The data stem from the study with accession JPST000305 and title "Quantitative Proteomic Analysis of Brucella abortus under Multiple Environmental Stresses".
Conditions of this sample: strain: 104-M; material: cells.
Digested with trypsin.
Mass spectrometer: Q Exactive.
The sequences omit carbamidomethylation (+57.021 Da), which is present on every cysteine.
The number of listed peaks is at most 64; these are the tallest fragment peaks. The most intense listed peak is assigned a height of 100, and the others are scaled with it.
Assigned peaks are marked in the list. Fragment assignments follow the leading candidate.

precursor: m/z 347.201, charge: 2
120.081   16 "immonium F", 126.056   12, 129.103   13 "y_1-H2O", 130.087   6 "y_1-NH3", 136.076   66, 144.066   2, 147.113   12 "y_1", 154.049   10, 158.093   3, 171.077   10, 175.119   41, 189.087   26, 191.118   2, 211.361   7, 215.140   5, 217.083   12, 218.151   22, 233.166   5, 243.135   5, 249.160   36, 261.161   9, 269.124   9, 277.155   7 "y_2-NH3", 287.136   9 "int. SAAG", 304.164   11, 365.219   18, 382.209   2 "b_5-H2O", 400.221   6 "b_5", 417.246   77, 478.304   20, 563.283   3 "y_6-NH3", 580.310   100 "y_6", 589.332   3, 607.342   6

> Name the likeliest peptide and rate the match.
ISAAGFK - probable

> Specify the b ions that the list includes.
b5.

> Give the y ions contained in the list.
y1 and y6.